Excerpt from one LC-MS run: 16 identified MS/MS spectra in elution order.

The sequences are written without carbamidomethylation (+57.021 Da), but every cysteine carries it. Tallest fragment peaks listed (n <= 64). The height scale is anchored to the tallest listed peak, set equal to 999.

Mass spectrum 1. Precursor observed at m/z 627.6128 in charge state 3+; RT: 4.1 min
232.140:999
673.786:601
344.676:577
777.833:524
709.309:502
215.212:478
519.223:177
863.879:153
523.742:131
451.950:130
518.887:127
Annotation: y2 = 232.14 | y7^2 = 344.68 | y11^2 = 523.74 | y14^2 = 673.79 | y15^2 = 709.31 | y16^2 = 777.83 | y18^2 = 863.88
Shortlist:
1) GPATHAGQDEGGDAGRGDGR | 90%
PTMs: none; Molecular formula: C72H113N29O31; Precursor error: +0.4 ppm; Bond coverage: 7 of 19; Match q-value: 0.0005; Taxon: Frankia alni

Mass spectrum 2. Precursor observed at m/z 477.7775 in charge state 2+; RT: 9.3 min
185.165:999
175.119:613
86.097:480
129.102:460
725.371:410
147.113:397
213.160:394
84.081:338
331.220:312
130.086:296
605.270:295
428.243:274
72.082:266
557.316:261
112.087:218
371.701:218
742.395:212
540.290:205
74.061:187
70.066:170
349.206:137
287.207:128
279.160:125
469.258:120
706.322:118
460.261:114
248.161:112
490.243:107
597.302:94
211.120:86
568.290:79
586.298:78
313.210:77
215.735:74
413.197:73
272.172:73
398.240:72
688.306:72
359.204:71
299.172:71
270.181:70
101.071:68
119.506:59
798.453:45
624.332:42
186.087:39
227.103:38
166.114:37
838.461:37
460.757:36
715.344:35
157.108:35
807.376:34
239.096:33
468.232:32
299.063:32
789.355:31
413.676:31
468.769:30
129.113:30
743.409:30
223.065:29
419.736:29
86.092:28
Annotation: imm P = 70.07 | imm V = 72.08 | imm L/I = 86.10 | imm Q = 101.07 | imm R-NH3 = 112.09 | imm R = 129.11 | y1-H2O = 157.11 | y1 = 175.12 | a2 = 185.17 | int GQ = 186.09 | b2 = 213.16 | int PE = 227.10 | b3 = 270.18 | y4^2 = 279.16 | int IGQ = 299.17 | y2-H2O = 313.21 | y2 = 331.22 | y6^2 = 371.70 | b4 = 398.24 | y7^2 = 428.24 | y3 = 460.26 | p-H2O^2 = 468.77 | p-NH3^2 = 469.26 | y4-NH3 = 540.29 | y4 = 557.32 | b6 = 624.33 | y6-NH3 = 725.37 | y6 = 742.40 | y7-NH3 = 838.46
Shortlist:
1) VIGQPERR | 99%
PTMs: none; Molecular formula: C40H71N15O12; Precursor error: -0.2 ppm; Bond coverage: 7 of 7; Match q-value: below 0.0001; Taxon: Frankia alni

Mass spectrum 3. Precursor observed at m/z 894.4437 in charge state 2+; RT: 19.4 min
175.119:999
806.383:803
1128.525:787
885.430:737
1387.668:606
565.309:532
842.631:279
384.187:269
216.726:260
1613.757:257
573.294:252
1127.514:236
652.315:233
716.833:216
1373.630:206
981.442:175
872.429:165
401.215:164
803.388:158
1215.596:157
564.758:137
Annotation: y1 = 175.12 | y3-NH3 = 384.19 | y3 = 401.22 | y5 = 573.29 | y11^2 = 652.32 | y12^2 = 716.83 | y7 = 803.39 | p-H2O^2 = 885.43 | b10 = 1215.60 | b12 = 1387.67 | b14 = 1613.76
Shortlist:
1) ILEESRQETETAPER | 90%
PTMs: none; Molecular formula: C73H122N22O30; Precursor error: +1.7 ppm; Bond coverage: 6 of 14; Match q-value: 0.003; Taxon: Frankia alni

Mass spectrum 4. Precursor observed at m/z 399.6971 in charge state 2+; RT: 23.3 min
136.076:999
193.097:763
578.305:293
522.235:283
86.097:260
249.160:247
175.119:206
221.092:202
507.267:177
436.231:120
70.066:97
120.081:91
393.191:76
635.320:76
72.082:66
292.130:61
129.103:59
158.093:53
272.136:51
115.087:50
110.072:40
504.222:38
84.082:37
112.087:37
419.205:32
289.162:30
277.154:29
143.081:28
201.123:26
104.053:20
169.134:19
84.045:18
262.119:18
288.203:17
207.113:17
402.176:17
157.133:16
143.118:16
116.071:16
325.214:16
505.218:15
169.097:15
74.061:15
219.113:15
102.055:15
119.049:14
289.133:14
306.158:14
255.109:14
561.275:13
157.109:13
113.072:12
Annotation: imm R-NH3 = 112.09 | int AA-CO = 115.09 | imm F = 120.08 | imm Y = 136.08 | int AA = 143.08 | y1-H2O = 157.11 | y1-NH3 = 158.09 | y1 = 175.12 | a2 = 193.10 | int AF = 219.11 | b2 = 221.09 | int FN = 262.12 | y2-NH3 = 272.14 | y2 = 289.16 | b3 = 292.13 | y3-NH3 = 419.21 | y3 = 436.23 | y4 = 507.27 | y5-NH3 = 561.28 | y5 = 578.31
Shortlist:
1) GYAAFNR | 99%
PTMs: none; Molecular formula: C36H51N11O10; Precursor error: -3.0 ppm; Bond coverage: 5 of 6; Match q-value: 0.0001; Taxon: Frankia alni

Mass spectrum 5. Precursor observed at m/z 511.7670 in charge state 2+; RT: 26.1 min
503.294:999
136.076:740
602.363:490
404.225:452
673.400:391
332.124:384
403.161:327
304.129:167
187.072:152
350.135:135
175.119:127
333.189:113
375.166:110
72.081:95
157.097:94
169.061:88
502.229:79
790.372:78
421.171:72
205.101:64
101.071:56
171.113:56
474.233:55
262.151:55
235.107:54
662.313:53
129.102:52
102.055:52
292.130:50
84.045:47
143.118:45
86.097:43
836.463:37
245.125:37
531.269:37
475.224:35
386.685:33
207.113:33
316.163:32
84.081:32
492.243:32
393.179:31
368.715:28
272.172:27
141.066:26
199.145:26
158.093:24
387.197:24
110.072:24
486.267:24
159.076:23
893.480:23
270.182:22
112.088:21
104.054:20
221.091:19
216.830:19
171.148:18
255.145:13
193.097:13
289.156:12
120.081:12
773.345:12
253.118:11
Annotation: imm V = 72.08 | imm E-H2O = 84.05 | a1 = 102.06 | imm R-NH3 = 112.09 | imm Y = 136.08 | int AV-CO = 143.12 | y1-NH3 = 158.09 | a2 = 159.08 | b2-H2O = 169.06 | int AV = 171.11 | int VV-CO = 171.15 | y1 = 175.12 | b2 = 187.07 | int GY-CO = 193.10 | int VV = 199.15 | int YA-CO = 207.11 | int GY = 221.09 | int YA = 235.11 | y2-NH3 = 245.13 | y2 = 262.15 | int AVV = 270.18 | int GYA = 292.13 | y3-NH3 = 316.16 | b3-H2O = 332.12 | y3 = 333.19 | b3 = 350.14 | y4-NH3 = 387.20 | a4 = 393.18 | b4-H2O = 403.16 | y4 = 404.23 | b4 = 421.17 | y5-NH3 = 486.27 | b5-H2O = 502.23 | y5 = 503.29 | y6 = 602.36 | y7 = 673.40 | y8 = 836.46 | y9 = 893.48
Shortlist:
1) EGYAVVAASR | 99%
PTMs: none; Molecular formula: C44H71N13O15; Precursor error: +0.2 ppm; Bond coverage: 9 of 9; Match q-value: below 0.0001; Taxon: Frankia alni

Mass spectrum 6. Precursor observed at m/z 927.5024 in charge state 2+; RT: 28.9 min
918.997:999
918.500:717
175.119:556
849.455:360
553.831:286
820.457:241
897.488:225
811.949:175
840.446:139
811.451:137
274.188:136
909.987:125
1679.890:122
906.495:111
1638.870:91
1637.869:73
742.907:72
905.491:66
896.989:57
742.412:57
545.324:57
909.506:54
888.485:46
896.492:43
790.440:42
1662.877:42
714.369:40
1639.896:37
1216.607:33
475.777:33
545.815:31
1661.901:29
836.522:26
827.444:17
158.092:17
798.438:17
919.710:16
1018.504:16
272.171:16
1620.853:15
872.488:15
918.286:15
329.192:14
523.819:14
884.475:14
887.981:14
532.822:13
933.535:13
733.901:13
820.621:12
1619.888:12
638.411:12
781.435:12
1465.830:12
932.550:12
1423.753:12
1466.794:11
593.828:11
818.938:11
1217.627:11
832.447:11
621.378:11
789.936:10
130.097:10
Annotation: y1-NH3 = 158.09 | y1 = 175.12 | y8^2 = 475.78 | y9-NH3^2 = 545.32 | y9^2 = 553.83 | y5-NH3 = 621.38 | y5 = 638.41 | y14-H2O^2 = 811.45 | y14-NH3^2 = 811.95 | y14^2 = 820.46 | y7 = 836.52 | b15^2 = 840.45 | p-H2O^2 = 918.50 | p-NH3^2 = 919.00 | y8-H2O = 932.55 | y8-NH3 = 933.54 | b9 = 1018.50 | b11 = 1216.61 | y14 = 1639.90 | b15-H2O = 1661.90 | b15-NH3 = 1662.88 | b15 = 1679.89
Shortlist:
1) VDAYLADRNPTPPLRR | 90%
PTMs: none; Molecular formula: C81H132N26O24; Precursor error: -0.3 ppm; Bond coverage: 6 of 15; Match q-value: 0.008; Taxon: Frankia alni

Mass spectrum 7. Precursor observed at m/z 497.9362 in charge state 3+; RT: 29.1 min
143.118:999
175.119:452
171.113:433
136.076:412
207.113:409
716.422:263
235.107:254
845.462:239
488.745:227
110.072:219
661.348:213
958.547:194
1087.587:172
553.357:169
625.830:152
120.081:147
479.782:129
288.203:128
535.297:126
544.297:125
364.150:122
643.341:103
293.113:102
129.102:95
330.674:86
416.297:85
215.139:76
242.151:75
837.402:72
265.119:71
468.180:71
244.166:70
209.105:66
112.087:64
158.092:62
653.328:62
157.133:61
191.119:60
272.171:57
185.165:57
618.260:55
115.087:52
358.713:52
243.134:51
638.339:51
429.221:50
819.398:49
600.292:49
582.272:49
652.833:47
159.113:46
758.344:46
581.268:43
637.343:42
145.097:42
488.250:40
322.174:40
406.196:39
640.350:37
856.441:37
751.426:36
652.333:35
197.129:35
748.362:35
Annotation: imm H = 110.07 | imm R-NH3 = 112.09 | imm Y = 136.08 | a2 = 143.12 | y1-NH3 = 158.09 | b2 = 171.11 | y1 = 175.12 | int AY-CO = 207.11 | int EL-CO = 215.14 | int AY = 235.11 | b3 = 242.15 | int EL = 243.13 | int YE-CO = 265.12 | y2 = 288.20 | int YE = 293.11 | y5^2 = 358.71 | int AYE = 364.15 | int YEL = 406.20 | y3 = 416.30 | int YHK = 429.22 | y7^2 = 479.78 | y8-H2O^2 = 535.30 | y8^2 = 544.30 | y4 = 553.36 | y9^2 = 625.83 | y10-NH3^2 = 652.83 | y10^2 = 661.35 | y5 = 716.42 | y6 = 845.46 | y7 = 958.55 | y8 = 1087.59
Shortlist:
1) AVAYELEYHKLR | 99%
PTMs: none; Molecular formula: C69H106N18O19; Precursor error: -0.9 ppm; Bond coverage: 10 of 11; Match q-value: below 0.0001; Taxon: Frankia alni

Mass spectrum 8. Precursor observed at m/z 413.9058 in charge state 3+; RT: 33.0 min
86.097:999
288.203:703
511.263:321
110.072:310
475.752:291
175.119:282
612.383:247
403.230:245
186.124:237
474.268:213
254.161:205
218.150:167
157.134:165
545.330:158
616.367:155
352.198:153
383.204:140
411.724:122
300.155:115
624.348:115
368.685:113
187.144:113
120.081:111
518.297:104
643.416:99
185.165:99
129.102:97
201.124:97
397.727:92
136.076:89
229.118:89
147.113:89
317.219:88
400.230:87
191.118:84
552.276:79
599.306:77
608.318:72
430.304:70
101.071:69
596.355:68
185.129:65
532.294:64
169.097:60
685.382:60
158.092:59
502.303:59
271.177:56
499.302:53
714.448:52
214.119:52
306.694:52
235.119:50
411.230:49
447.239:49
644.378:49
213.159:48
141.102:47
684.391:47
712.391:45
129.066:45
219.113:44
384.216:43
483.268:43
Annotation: imm L/I = 86.10 | imm Q = 101.07 | y1-H2O = 129.10 | y1 = 147.11 | y2-NH3 = 201.12 | y2 = 218.15 | b2 = 254.16 | int LAD = 300.16 | y3 = 317.22 | b3 = 383.20 | y4 = 430.30 | a4 = 483.27 | b4 = 511.26 | y5 = 545.33 | a5 = 596.36 | y6 = 616.37 | b5 = 624.35
Shortlist:
1) RPEQLADLVAK | 99%
PTMs: none; Molecular formula: C54H94N16O17; Precursor error: -2.2 ppm; Bond coverage: 9 of 10; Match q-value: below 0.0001; Taxon: Frankia alni

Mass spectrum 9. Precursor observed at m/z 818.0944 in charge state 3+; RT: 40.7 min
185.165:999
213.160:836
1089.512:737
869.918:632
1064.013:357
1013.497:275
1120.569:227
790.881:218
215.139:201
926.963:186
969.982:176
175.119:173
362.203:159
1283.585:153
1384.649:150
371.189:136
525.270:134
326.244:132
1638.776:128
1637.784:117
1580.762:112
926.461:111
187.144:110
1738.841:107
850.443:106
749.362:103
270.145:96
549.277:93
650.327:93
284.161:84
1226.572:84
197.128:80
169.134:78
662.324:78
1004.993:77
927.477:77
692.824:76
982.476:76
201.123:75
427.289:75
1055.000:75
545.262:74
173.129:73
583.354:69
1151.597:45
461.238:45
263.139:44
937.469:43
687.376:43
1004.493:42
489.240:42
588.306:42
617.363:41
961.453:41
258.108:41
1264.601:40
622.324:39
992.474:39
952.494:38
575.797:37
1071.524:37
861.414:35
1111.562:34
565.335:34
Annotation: int PV-CO = 169.13 | int SI-CO = 173.13 | a2 = 185.17 | int LT-CO = 187.14 | int PV = 197.13 | int SI = 201.12 | b2 = 213.16 | int LT = 215.14 | y5^2 = 263.14 | b3 = 326.24 | y4 = 362.20 | b4 = 427.29 | y5 = 525.27 | y10^2 = 545.26 | b6-H2O = 583.35 | y6 = 662.32 | y13^2 = 692.82 | y7 = 749.36 | y15^2 = 790.88 | y17-NH3^2 = 861.41 | y17^2 = 869.92 | y18^2 = 926.46 | y18^2 iso1 = 926.96 | y19-NH3^2 = 961.45 | y19^2 = 969.98 | y9 = 992.47 | y20-H2O^2 = 1004.49 | y20-NH3^2 = 1004.99 | y20^2 = 1013.50 | y21-H2O^2 = 1055.00 | y21^2 = 1064.01 | y10 = 1089.51 | y22-H2O^2 = 1111.56 | y22^2 = 1120.57 | y11 = 1226.57 | y12 = 1283.59 | y13 = 1384.65 | y15 = 1580.76 | y16 = 1637.78 | y16 iso1 = 1638.78 | y17 = 1738.84
Shortlist:
1) VILTSSITGPVTGHPGWSHYGASK | 99%
PTMs: none; Molecular formula: C111H170N30O33; Precursor error: +2.7 ppm; Bond coverage: 17 of 23; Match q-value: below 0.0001; Taxon: Frankia alni

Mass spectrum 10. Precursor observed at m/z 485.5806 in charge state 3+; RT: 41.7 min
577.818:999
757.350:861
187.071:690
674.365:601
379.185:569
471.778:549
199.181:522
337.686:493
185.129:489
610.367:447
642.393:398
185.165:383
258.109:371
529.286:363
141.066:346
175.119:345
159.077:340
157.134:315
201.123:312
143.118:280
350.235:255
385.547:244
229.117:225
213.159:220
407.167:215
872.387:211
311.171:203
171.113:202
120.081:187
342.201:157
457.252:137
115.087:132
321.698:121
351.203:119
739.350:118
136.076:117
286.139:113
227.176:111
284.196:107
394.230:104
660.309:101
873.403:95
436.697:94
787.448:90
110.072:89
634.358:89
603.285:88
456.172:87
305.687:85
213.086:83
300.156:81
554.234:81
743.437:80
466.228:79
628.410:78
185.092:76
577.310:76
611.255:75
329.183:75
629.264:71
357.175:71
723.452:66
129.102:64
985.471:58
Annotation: imm H = 110.07 | imm F = 120.08 | y1-H2O = 129.10 | a2 = 159.08 | b2 = 187.07 | b3 = 258.11 | int AVL = 284.20 | int DAV = 286.14 | a4 = 329.18 | int LID = 342.20 | y3 = 351.20 | b4 = 357.18 | y7^2 = 379.19 | int DPGH = 407.17 | y8^2 = 436.70 | y4 = 466.23 | int PGHDF = 554.23 | y5 = 603.29 | int PGHDFG = 611.26 | y6 = 660.31 | y7-H2O = 739.35 | y7 = 757.35 | y8 = 872.39 | y9 = 985.47
Shortlist:
1) ADAVLIDPGHDFGK | 99%
PTMs: none; Molecular formula: C65H99N17O21; Precursor error: -0.1 ppm; Bond coverage: 10 of 13; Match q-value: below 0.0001; Taxon: Frankia alni

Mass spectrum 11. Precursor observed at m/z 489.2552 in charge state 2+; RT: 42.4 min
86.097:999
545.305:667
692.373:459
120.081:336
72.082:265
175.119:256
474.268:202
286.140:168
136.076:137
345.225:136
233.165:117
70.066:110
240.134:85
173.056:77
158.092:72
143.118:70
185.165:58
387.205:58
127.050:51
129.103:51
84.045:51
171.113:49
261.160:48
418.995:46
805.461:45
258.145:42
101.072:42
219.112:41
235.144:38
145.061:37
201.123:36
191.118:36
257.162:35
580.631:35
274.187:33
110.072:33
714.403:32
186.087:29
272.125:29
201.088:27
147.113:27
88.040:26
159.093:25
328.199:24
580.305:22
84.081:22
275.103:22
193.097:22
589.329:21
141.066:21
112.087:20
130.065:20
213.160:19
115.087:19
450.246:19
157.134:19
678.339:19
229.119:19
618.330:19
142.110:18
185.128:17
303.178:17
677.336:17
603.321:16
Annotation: imm V = 72.08 | imm E-H2O = 84.05 | imm L/I = 86.10 | imm D = 88.04 | imm R-NH3 = 112.09 | imm F = 120.08 | int AV-CO = 143.12 | a2 = 145.06 | y1-NH3 = 158.09 | int AV = 171.11 | b2 = 173.06 | y1 = 175.12 | int FA-CO = 191.12 | int AE = 201.09 | int DL-CO = 201.12 | int FA = 219.11 | int DL = 229.12 | int LF-CO = 233.17 | y2-NH3 = 257.16 | a3 = 258.15 | int LF = 261.16 | int AEA = 272.13 | y2 = 274.19 | b3 = 286.14 | y3-NH3 = 328.20 | y3 = 345.23 | y4 = 474.27 | y5 = 545.31 | y6 = 692.37 | y7 = 805.46
Shortlist:
1) GDLFAEAVR | 99%
PTMs: none; Molecular formula: C43H68N12O14; Precursor error: -2.0 ppm; Bond coverage: 7 of 8; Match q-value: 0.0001; Taxon: Frankia alni

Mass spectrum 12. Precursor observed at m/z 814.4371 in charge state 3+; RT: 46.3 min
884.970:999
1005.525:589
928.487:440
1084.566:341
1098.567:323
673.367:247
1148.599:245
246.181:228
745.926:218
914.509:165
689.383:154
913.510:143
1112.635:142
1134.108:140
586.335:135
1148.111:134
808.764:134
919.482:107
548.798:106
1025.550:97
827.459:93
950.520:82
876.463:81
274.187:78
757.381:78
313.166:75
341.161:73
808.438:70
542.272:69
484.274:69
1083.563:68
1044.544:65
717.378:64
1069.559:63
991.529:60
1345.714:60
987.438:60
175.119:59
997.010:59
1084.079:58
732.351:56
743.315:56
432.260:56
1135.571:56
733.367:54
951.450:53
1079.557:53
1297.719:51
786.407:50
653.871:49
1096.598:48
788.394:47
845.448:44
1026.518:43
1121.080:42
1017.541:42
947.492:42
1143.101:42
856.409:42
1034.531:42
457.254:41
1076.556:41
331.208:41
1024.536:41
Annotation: y2 = 246.18 | int PGW = 341.16 | y3 = 432.26 | b9^2 = 484.27 | b5 = 542.27 | b10^2 = 548.80 | y5 = 586.34 | b12^2 = 653.87 | y6 = 673.37 | b13^2 = 689.38 | b14^2 = 745.93 | y7 = 788.39 | p-H2O^3 = 808.44 | p-NH3^3 = 808.76 | b15^2 = 827.46 | b16-NH3^2 = 876.46 | b16^2 = 884.97 | b17-H2O^2 = 919.48 | b17^2 = 928.49 | y17^2 = 950.52 | y8 = 951.45 | b19-NH3^2 = 997.01 | b19^2 = 1005.53 | b10-NH3 = 1079.56 | b20^2 = 1098.57 | y10 = 1135.57 | y21^2 = 1143.10 | y12 = 1345.71
Shortlist:
1) RQGAELGVREPIALYDSPGWVK | 99%
PTMs: none; Molecular formula: C110H173N31O32; Precursor error: +1.3 ppm; Bond coverage: 12 of 21; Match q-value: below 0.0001; Taxon: Frankia alni

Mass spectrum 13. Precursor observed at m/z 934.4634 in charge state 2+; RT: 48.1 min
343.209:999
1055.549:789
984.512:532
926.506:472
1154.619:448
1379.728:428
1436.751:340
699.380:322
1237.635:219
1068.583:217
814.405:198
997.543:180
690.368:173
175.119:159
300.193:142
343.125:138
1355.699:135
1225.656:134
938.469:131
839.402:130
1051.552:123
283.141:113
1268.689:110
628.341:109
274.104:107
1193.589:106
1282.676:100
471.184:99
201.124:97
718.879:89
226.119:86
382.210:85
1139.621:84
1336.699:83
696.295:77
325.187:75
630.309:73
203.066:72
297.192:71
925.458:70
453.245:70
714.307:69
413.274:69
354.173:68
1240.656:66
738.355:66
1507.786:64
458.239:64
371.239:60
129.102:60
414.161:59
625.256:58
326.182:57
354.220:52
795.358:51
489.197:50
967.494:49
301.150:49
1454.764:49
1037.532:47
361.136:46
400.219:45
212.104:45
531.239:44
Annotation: y1 = 175.12 | b2 = 203.07 | int GPG = 212.10 | int AGP = 226.12 | b3 = 274.10 | int AGPG = 283.14 | int PGAV = 325.19 | y3-NH3 = 326.18 | b4-H2O = 343.13 | y3 = 343.21 | b4 = 361.14 | b5-H2O = 414.16 | int PGAVAG = 453.25 | y4 = 458.24 | b6-H2O = 471.18 | b6 = 489.20 | b8-H2O = 625.26 | y6 = 628.34 | y15^2 = 690.37 | b9-H2O = 696.30 | y7 = 699.38 | b9 = 714.31 | y16^2 = 718.88 | b10-H2O = 795.36 | y8 = 814.41 | p-H2O^2 = 925.46 | y10-NH3 = 967.49 | y10 = 984.51 | y11-H2O = 1037.53 | y11 = 1055.55 | y12 = 1154.62 | y13 = 1225.66 | y14 = 1282.68 | y15 = 1379.73 | y16 = 1436.75 | y17 = 1507.79
Shortlist:
1) SDASAGPGAVAGLDAGLDPAR | 99%
PTMs: none; Molecular formula: C77H126N24O30; Precursor error: +2.7 ppm; Bond coverage: 16 of 20; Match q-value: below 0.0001; Taxon: Frankia alni

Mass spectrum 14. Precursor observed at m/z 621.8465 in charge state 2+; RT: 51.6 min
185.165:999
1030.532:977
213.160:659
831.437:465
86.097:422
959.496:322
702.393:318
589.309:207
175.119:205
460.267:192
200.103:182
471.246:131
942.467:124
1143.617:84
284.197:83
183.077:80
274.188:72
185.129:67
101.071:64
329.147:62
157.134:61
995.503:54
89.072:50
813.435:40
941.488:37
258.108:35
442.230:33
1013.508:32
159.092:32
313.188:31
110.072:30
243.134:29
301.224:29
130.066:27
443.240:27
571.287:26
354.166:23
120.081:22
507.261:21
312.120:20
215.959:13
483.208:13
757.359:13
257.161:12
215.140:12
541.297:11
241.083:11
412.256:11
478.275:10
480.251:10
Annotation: imm L/I = 86.10 | imm Q = 101.07 | int LA-CO = 157.13 | imm W = 159.09 | y1 = 175.12 | int LA = 185.13 | a2 = 185.17 | int AQ = 200.10 | b2 = 213.16 | int EL-CO = 215.14 | int EL = 243.13 | y2-NH3 = 257.16 | int QE = 258.11 | y2 = 274.19 | b3 = 284.20 | int LAQ = 313.19 | int AQE = 329.15 | b4 = 412.26 | int LAQE = 442.23 | y3-NH3 = 443.24 | y3 = 460.27 | y7-H2O^2 = 471.25 | y7^2 = 480.25 | y8-NH3^2 = 507.26 | b5 = 541.30 | y4 = 589.31 | y5 = 702.39 | y6 = 831.44 | y7-H2O = 941.49 | y7-NH3 = 942.47 | y7 = 959.50 | y8-NH3 = 1013.51 | y8 = 1030.53 | y9 = 1143.62
Shortlist:
1) VLAQELEWVR | 99%
PTMs: none; Molecular formula: C57H91N15O16; Precursor error: +1.3 ppm; Bond coverage: 9 of 9; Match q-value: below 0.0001; Taxon: Frankia alni

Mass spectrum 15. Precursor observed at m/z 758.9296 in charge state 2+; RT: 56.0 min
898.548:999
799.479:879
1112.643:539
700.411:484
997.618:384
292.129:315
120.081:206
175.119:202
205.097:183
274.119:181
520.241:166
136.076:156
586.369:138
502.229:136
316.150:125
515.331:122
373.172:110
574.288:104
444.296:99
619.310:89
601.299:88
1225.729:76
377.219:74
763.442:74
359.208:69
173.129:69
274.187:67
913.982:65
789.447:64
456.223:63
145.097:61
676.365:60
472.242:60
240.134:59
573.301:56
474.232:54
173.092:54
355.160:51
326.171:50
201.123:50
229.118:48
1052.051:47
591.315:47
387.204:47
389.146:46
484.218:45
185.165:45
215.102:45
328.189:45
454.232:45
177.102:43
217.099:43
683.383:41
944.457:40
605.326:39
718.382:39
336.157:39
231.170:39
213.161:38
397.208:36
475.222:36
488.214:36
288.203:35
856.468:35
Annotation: imm F = 120.08 | int SL-CO = 173.13 | y1 = 175.12 | a2 = 177.10 | int IV-CO = 185.17 | int SL = 201.12 | b2 = 205.10 | int IV = 213.16 | int DV = 215.10 | int LD = 229.12 | b3-H2O = 274.12 | y2 = 274.19 | b3 = 292.13 | int SLD = 316.15 | int LDV = 328.19 | int GSLD = 373.17 | b4-H2O = 387.20 | y4 = 444.30 | b5-H2O = 502.23 | y5 = 515.33 | b5 = 520.24 | y6 = 586.37 | a6 = 591.32 | b6-H2O = 601.30 | b6 = 619.31 | y7-NH3 = 683.38 | y7 = 700.41 | b7 = 718.38 | y8 = 799.48 | y9 = 898.55 | y10 = 997.62 | y11 = 1112.64 | y12 = 1225.73
Shortlist:
1) FGSLDVVVNAAGIVR | 99%
PTMs: none; Molecular formula: C68H113N19O20; Precursor error: +2.5 ppm; Bond coverage: 12 of 14; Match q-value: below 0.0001; Taxon: Frankia alni

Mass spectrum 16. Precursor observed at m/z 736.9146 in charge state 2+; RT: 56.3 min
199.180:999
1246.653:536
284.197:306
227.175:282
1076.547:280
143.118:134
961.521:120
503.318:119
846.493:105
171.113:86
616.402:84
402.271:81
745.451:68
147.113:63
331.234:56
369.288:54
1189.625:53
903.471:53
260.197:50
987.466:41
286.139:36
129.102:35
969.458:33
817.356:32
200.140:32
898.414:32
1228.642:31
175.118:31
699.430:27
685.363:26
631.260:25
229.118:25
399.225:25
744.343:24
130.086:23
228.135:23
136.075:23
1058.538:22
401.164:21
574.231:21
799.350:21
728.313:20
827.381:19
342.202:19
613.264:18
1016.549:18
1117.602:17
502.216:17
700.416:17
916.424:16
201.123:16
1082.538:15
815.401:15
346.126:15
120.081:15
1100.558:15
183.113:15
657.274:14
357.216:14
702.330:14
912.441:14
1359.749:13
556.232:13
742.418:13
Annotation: y1-H2O = 129.10 | y1-NH3 = 130.09 | int IG-CO = 143.12 | y1 = 147.11 | int IG = 171.11 | a2 = 199.18 | int LD-CO = 201.12 | b2 = 227.18 | int LD = 229.12 | y2 = 260.20 | b3 = 284.20 | int GLD = 286.14 | y3 = 331.23 | int DTE = 346.13 | int LTAA = 357.22 | int IGLD = 399.23 | int GLDD = 401.16 | y4 = 402.27 | y5 = 503.32 | y6 = 616.40 | y7 = 745.45 | y8 = 846.49 | y9 = 961.52 | y10-H2O = 1058.54 | y10 = 1076.55 | y11 = 1189.63 | y12-H2O = 1228.64 | y12 = 1246.65 | y13 = 1359.75
Shortlist:
1) LIGLDDTELTAALK | 99%
PTMs: none; Molecular formula: C65H113N15O23; Precursor error: +0.9 ppm; Bond coverage: 13 of 13; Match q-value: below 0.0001; Taxon: Frankia alni

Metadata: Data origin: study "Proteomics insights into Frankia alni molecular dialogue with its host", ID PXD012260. Source species: Frankia alni ACN14a. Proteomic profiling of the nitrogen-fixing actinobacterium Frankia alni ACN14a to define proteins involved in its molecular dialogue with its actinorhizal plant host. Experimental condition: strain: ACN14a. Protease: trypsin. Instrument of acquisition: Q Exactive.